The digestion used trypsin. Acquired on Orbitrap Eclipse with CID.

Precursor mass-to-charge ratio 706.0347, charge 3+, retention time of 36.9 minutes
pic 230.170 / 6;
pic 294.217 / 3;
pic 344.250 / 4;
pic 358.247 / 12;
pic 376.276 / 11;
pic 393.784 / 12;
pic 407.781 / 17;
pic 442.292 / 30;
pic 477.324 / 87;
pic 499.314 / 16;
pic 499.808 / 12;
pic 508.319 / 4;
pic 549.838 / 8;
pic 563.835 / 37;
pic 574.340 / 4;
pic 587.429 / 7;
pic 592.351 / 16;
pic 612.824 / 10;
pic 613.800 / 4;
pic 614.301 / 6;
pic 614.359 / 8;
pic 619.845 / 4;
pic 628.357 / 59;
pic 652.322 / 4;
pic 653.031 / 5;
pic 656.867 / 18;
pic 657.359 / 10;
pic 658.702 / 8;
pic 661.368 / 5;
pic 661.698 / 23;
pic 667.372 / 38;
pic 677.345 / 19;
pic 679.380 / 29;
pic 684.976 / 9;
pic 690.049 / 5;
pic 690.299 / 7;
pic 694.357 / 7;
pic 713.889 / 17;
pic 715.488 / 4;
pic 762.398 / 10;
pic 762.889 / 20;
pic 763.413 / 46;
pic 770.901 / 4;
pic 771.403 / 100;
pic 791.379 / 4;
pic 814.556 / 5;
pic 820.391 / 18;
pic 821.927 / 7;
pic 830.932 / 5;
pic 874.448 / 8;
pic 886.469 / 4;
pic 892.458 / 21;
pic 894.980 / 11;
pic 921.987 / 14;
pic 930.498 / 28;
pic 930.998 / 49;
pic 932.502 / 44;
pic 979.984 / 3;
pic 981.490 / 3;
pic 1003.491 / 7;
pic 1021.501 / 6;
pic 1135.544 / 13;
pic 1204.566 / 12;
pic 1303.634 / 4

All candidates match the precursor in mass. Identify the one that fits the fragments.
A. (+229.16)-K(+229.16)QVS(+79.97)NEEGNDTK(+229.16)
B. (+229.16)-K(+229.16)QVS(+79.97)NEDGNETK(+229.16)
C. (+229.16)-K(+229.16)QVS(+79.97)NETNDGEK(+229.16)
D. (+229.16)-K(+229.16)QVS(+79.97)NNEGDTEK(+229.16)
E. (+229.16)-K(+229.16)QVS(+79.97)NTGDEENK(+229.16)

Answer: A
Totals of matched b and y ions: 16 for A, 13 for B, 11 for C, 9 for D and 9 for E.

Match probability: 99%
Explained peaks:
| m/z | ion |
|---|---|
| 230.170 | whole tag |
| 294.217 | b1 2+ |
| 358.247 | b2 2+ |
| 376.276 | y1 |
| 407.781 | b3 2+ |
| 442.292 | b4-H3PO4 2+ |
| 477.324 | y2 |
| 499.314 | b5-H3PO4 2+ |
| 563.835 | b6-H3PO4 2+ |
| 574.340 | y3-H2O |
| 587.429 | b1 |
| 592.351 | y3 |
| 612.824 | b6 2+ |
| 628.357 | b7-H3PO4 2+ |
| 652.322 | y10-H3PO4 2+ |
| 656.867 | b8-H3PO4 2+ |
| 677.345 | b7 2+ |
| 713.889 | b9-H3PO4 2+ |
| 715.488 | b2 |
| 763.413 | y5 |
| 771.403 | b10-H3PO4 2+ |
| 814.556 | b3 |
| 820.391 | b10 2+ |
| 821.927 | b11-H3PO4 2+ |
| 874.448 | y6-H2O |
| 892.458 | y6 |
| 1003.491 | y7-H2O |
| 1021.501 | y7 |
| 1135.544 | y8 |
| 1204.566 | y9-H3PO4 |
| 1303.634 | y10-H3PO4 |